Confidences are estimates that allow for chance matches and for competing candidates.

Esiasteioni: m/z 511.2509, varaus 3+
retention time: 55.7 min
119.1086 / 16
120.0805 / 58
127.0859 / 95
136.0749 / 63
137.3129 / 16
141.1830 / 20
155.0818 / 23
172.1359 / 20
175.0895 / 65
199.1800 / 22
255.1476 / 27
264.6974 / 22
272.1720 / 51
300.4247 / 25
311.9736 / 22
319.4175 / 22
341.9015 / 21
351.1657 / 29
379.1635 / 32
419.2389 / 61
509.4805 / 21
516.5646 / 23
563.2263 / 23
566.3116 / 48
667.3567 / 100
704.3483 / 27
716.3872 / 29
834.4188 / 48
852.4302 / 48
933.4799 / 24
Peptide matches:
#1 AMTGGYVGQTFFPR | probable, 90%
Molecular formula: C70H102N18O19S | Calculated mass: 1530.7289 Da | Bonds covered: 5 of 13 | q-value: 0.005 | Organism: Arabidopsis thaliana | Observed mass: 1530.731 Da | Order not shown by the fragments: A1-V7, G8-Q9, P13-R14
Labelled peaks: F immonium (120.0805), Y immonium (136.0749), a2 (175.0895), y2-NH3 (255.1476), y2 (272.1720), int TGGY (379.1635), y3 (419.2389), b6-H2O (563.2263), y4 (566.3116), y5 (667.3567), y7-H2O (834.4188), y7 (852.4302), y8-H2O (933.4799)

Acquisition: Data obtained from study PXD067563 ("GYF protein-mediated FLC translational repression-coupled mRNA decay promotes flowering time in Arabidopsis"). The sample is from Arabidopsis thaliana. The peptides result from digestion with trypsin. Data were collected with HCD fragmentation on Orbitrap Eclipse.